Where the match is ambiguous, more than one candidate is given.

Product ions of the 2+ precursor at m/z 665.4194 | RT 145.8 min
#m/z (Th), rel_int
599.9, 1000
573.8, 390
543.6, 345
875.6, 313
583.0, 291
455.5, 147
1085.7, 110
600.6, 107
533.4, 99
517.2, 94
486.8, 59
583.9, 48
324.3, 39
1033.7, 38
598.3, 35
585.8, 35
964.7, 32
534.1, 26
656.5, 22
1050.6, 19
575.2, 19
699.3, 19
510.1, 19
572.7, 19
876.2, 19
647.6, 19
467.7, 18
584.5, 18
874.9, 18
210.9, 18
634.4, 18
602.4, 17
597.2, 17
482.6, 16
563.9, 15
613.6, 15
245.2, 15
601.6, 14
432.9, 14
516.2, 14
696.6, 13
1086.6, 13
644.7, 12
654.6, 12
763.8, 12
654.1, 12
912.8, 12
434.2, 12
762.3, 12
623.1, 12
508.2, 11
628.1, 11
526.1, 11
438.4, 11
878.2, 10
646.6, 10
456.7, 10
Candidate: (tmtpro)-LTDQLPLII (prob. 70%)
Fragment assignments: 455.5 -> y_4+, 656.5 -> precursor-H2O++, 875.6 -> b_5+, 1085.7 -> b_7+, 1086.6 -> b_7+ isotope

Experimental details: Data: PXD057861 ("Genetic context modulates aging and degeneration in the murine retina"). The sample derives from Mus musculus. Proteomics part of a multi-omics study of retinal aging across nine genetically diverse mouse strains (C57BL/6J, 129S1/SvImJ, NZO/HlLtJ, WSB/EiJ, CAST/EiJ, PWK/PhJ, NOD/ShiLtJ, A/J, BALB/cJ) at 4, 12 and 18+ months in both sexes. Retinal samples were randomized into TMTpro 16-plex multiplexes with a pooled carrier channel, so each run mixes strains and ages. The sample: material: retina; mixed conditions: nine mouse strains at 4, 12 and 18 months, both sexes, plus pooled carrier channel. Enzymatic digestion was performed using trypsin. MS2 spectra: CID, acquired on Orbitrap Eclipse. Fragment masses are of low resolution, good to about 0.5 m/z.